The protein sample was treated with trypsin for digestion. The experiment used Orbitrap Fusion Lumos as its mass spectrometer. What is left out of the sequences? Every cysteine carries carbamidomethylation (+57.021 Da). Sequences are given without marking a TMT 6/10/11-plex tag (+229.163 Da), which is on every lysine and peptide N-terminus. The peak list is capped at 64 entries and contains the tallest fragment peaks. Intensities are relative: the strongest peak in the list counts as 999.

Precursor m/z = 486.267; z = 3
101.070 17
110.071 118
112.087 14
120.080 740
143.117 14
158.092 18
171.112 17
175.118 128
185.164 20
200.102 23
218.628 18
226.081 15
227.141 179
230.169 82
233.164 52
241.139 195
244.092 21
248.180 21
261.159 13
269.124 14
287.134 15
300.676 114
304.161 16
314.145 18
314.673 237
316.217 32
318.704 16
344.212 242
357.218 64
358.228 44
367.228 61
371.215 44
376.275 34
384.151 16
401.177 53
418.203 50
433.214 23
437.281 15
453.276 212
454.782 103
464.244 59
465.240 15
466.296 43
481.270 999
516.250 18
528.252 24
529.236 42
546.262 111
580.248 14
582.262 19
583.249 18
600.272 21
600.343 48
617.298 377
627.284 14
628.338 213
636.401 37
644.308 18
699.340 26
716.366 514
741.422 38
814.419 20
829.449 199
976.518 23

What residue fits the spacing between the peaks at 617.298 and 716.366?
The interval measures 99.068 and matches valine (V), residue mass 99.068.

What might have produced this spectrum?
NHFIVAQNER 99%

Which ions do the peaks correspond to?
{"101.070": "Q immonium", "110.071": "H immonium", "112.087": "R-17 immonium", "120.080": "F immonium", "143.117": "int VA-28", "158.092": "y1-17", "171.112": "int VA", "175.118": "y1", "200.102": "int AQ", "226.081": "int NE-18", "230.169": "cleaved tag", "233.164": "int FI-28", "241.139": "b2^2", "244.092": "int NE", "261.159": "int FI", "287.134": "y2-17", "304.161": "y2", "314.145": "int AQN", "314.673": "b3^2", "316.217": "a1", "344.212": "b1", "371.215": "b4^2", "401.177": "y3-17", "418.203": "y3", "453.276": "a2", "464.244": "b2-17", "465.240": "b2-17 isotope", "481.270": "b2", "528.252": "y4-18", "529.236": "y4-17", "546.262": "y4", "600.272": "y5-17", "600.343": "a3", "617.298": "y5", "628.338": "b3", "699.340": "y6-17", "716.366": "y6", "741.422": "b4", "829.449": "y7", "976.518": "y8"}